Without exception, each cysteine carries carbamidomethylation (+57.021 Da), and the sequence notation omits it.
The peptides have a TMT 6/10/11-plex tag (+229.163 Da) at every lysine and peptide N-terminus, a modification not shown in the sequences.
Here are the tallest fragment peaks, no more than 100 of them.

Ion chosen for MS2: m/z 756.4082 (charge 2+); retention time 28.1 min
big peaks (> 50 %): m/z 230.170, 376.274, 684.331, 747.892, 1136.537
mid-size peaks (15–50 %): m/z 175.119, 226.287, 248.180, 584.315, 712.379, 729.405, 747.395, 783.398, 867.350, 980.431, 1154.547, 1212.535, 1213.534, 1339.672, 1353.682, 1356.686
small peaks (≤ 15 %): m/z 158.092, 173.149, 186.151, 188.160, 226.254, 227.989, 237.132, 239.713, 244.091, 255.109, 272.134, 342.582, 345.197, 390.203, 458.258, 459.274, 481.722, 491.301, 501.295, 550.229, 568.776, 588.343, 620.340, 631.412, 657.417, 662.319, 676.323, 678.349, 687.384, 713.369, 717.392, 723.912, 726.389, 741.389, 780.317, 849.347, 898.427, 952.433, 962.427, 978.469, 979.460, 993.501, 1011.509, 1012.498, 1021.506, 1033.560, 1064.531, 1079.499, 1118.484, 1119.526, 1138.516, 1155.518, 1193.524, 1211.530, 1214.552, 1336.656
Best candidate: DRLDYEDK
Est. probability: 99%
Formula: C60[13C]8H108N14[15N]2O22
Backbone bonds with an ion: 7 of 7
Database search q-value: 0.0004
Protein match: Liprin-beta-1 (PPFIBP1, Q86W92)
Taxon: Homo sapiens
Precursor neutral mass: 1510.802 Da
Residues whose order the peaks leave open: none
Peak identities: 230.170: whole tag, 345.197: b1, 376.274: y1, 491.301: y2, 501.295: b2, 568.776: b7(2+), 584.315: y7(2+), 620.340: y3, 712.379: b4-17, 729.405: b4, 747.395: precursor-18(2+), 747.892: precursor-17(2+), 783.398: y4, 898.427: y5, 993.501: y6-18, 1011.509: y6, 1021.506: b6, 1119.526: b7-17, 1136.537: b7

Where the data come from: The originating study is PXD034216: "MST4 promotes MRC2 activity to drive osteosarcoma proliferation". Organism: Homo sapiens. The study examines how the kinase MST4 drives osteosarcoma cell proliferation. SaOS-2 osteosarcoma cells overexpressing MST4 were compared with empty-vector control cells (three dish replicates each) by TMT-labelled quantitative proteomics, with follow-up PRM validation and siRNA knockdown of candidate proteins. Recorded for this sample: strain: SaOS-2; material: osteosarcoma cells; tmt mix: MST4 overexpression and empty vector control, three replicates each. The sample was digested using trypsin. Mass spectrometer Orbitrap Fusion, fragmentation HCD.